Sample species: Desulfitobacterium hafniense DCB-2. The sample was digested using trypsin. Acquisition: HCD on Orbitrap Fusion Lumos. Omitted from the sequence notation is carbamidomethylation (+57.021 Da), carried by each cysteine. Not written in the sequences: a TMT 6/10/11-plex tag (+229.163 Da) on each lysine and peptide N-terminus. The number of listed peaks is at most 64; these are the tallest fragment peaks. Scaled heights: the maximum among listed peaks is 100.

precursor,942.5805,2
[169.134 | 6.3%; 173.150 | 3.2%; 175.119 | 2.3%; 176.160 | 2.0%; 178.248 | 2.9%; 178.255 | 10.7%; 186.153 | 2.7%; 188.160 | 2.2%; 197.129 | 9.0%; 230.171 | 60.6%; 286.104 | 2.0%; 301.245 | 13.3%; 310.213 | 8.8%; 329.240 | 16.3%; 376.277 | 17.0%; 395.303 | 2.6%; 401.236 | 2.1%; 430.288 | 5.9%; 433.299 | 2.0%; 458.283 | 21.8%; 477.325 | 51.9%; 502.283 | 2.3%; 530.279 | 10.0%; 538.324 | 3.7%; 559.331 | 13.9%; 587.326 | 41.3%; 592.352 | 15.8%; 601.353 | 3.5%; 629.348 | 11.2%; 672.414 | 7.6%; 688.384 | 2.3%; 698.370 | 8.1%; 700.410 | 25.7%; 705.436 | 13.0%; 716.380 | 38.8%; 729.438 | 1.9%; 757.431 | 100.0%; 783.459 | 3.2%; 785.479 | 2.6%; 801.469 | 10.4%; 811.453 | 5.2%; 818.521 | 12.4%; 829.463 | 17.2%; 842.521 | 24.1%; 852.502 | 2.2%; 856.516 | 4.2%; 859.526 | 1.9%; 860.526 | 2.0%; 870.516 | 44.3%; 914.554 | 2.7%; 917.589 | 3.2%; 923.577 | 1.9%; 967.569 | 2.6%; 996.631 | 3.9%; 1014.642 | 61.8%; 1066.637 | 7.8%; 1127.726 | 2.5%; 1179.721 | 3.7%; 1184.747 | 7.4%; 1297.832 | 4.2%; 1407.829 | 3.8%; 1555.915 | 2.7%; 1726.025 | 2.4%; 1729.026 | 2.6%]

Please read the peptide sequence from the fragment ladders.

At charge 2+, a precursor m/z of 942.5805 gives a neutral mass of 1883.146 Da.

The y ladder begins at 19.018 (water plus a proton) and is read from the C-terminus:
y1 376.277: +357.259 = K(+229.16)
y2 477.325: +101.048 = T
y3 592.352: +115.027 = maybe D
y4 705.436: +113.084 = L/I
y5 818.521: +113.085 = L/I
y6 917.589: +99.068 = V
y7 1014.642: +97.053 = P
y8 1127.726: +113.084 = L/I
y9 1184.747: +57.021 = G
y10 1297.832: +113.085 = L/I
y12 1555.915: +258.083 = maybe E + E
What is left from the last y ion to MH+: 328.24 = V with the terminal +229.16

b ions in order from the N-terminus, measured from a proton (1.007):
b1 329.240: +328.233 = V with the terminal +229.16
b2 458.283: +129.043 = E
b3 587.326: +129.043 = E
b4 700.410: +113.084 = L/I
b5 757.431: +57.021 = G
b6 870.516: +113.085 = L/I
b7 967.569: +97.053 = P
b8 1066.637: +99.068 = V
b9 1179.721: +113.084 = L/I
b11 1407.829: +228.108 = tentatively D + L/I, or E + V, or M + P, order unknown
From the final b ion to the full peptide (MH+, water subtracted): 458.31 = tentatively K(+229.16) + T, order unknown

Sequence with mass gaps: VEELGLPVLL{115.027}TK. I and L are not distinguished.

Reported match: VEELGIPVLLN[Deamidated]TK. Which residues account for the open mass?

N[Deamidated] weighs 115.027, for the gap of 115.027.
Total: 1883.139 Da calculated, 1883.146 Da from the precursor.

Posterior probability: 0.99
Annotated peaks:
ion	m/z
int(PV-CO)	169.134
int(PV)	197.129
intact tag	230.171
a1+	301.245
int(IPV)	310.213
b1+	329.240
y1+	376.277
a2+	430.288
b2+	458.283
y2+	477.325
int(PVLLN[Deamidated])	538.324
a3+	559.331
b3+	587.326
y3+	592.352
a4+	672.414
b4+	700.410
y4+	705.436
a5+	729.438
b5+	757.431
y5+	818.521
a6+	842.521
b6-H2O+	852.502
b6+	870.516
y6+	917.589
b7+	967.569
y7-H2O+	996.631
y7+	1014.642
b8+	1066.637
y8+	1127.726
b9+	1179.721
y9+	1184.747
y10+	1297.832
b11+	1407.829
y12+	1555.915